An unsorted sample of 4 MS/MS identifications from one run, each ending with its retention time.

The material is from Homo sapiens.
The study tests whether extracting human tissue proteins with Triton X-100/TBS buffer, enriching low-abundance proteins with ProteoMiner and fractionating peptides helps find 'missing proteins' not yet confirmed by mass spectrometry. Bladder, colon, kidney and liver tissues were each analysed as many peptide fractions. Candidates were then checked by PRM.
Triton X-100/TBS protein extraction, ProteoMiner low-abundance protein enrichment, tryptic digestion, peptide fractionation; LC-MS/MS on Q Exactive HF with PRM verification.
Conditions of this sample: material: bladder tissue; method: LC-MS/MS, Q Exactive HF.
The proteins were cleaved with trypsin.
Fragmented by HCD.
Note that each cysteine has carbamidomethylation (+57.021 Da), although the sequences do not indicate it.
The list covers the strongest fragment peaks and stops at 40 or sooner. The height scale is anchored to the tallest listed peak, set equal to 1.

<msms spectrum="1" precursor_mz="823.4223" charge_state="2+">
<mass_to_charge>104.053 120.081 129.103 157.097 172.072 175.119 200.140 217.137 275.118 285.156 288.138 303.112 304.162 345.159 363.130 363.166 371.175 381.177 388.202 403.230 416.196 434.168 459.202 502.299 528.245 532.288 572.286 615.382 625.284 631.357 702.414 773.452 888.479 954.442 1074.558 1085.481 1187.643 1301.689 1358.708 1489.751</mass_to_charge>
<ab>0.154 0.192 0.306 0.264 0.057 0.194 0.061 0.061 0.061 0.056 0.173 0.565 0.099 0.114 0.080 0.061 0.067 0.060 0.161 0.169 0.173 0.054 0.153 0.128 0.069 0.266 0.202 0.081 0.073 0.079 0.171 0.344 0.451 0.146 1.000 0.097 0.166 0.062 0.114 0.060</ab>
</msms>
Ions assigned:
175.119: y1 +R
304.162: y2 +E
403.230: y3 +V
502.299: y4 +V
615.382: y5 +L
702.414: y6 +S
773.452: y7 +A
888.479: y8 +D
1074.558: y9 +W
1187.643: y10 +I
1301.689: y11 +N
1358.708: y12 +G
1489.751: y13 +M
157.097: b1 +[Carbamyl]-I
288.138: b2 +M
345.159: b3 +G
459.202: b4 +N
572.286: b5 +I
129.103: a1
172.072: int GN
285.156: int GNI
303.112: int MGN
416.196: int MGNI
104.053: immonium M
Proposed sequence: [Carbamyl]-IMGNIWDASLVVER - 99%
Retention time: 106.9 min

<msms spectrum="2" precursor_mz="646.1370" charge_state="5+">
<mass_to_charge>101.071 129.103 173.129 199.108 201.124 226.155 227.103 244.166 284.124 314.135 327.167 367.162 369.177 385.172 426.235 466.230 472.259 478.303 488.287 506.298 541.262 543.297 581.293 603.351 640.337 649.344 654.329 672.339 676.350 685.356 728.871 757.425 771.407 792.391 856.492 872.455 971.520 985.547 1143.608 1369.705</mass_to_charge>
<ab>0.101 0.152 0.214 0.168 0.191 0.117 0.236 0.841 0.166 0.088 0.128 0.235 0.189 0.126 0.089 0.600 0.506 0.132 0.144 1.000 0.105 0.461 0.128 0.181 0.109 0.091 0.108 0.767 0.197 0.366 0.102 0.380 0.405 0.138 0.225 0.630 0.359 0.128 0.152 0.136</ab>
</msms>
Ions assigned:
244.166: y2 +PK
472.259: y4 +PM
543.297: y5 +A
672.339: y6 +E
771.407: y7 +V
872.455: y8 +T
985.547: y9 +L
1143.608: y11 +GT
1369.705: y13 +PE
685.356: y13++
728.871: y14++ +S
506.298: b4
603.351: b5 +P
757.425: b7 +PG
856.492: b8 +V
971.520: b9 +D
649.344: b12++ +PTQ
129.103: y1-H2O
226.155: y2-H2O
654.329: y6-H2O
676.350: y13-H2O++
488.287: b4-H2O
640.337: b12-H2O++
478.303: a4
173.129: int SL-CO
199.108: int PT
201.124: int SL
227.103: int PE
284.124: int PEG
314.135: int DPT
327.167: int PTQ
369.177: int PGVD
385.172: int PEGT
426.235: int PTQV
466.230: int PPGVD
101.071: immonium Q
Proposed sequence: KYTLPPGVDPTQVSSSLSPEGTLTVEAPMPK - 99%
Retention time: 78.5 min

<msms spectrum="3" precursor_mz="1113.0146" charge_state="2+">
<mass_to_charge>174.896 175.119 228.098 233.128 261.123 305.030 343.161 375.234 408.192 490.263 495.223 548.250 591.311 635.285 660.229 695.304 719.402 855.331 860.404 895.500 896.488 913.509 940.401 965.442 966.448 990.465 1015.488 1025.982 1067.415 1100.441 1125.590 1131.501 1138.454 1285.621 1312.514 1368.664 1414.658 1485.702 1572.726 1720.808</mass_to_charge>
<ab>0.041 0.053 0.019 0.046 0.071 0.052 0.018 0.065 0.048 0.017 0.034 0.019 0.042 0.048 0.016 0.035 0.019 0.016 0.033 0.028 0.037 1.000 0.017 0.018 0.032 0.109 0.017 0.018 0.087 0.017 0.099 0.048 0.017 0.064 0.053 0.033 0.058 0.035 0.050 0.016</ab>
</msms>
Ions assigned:
175.119: y1 +R
375.234: y3 +LS
490.263: y4 +D
591.311: y5 +T
719.402: y6 +K
913.509: y8 +PP
1125.590: y10 +PD
1285.621: y11 +C
1414.658: y12 +E
1485.702: y13 +A
1572.726: y14 +S
860.404: y15++ +F
990.465: y17++ +PY
1025.982: y18++ +A
343.161: b4
940.401: b9
1100.441: b10 +C
1312.514: b12 +PD
895.500: y8-H2O
896.488: y8-NH3
228.098: b3-H2O
635.285: b6-H2O
233.128: int PY-CO
261.123: int PY
408.192: int PYF
495.223: int PYFS
695.304: int PYFSAE
Proposed sequence: SSAPYFSAECPDPPKTDLSR - 99%
Retention time: 51.0 min

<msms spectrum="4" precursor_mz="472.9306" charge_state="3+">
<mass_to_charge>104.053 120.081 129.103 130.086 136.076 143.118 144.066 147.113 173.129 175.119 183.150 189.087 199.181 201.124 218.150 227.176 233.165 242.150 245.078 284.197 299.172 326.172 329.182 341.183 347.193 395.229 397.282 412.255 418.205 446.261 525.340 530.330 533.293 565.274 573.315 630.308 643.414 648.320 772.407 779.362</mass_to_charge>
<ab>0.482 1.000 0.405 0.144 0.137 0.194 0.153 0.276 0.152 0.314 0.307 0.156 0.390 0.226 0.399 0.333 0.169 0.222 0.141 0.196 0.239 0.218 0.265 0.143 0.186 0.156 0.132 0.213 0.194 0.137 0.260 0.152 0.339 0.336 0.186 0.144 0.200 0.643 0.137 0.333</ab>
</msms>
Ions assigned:
147.113: y1 +K
218.150: y2 +A
347.193: y3 +E
446.261: y4 +V
533.293: y5 +S
648.320: y6 +D
779.362: y7 +M
227.176: b2 +LL
525.340: b5 +LQG
129.103: y1-H2O
130.086: y1-NH3
201.124: y2-NH3
329.182: y3-H2O
630.308: y6-H2O
199.181: a2
242.150: int LQ
299.172: int LQG
412.255: int LLQG
104.053: immonium M
Proposed sequence: LLLQGLMDSVEAK - 99%
Retention time: 95.9 min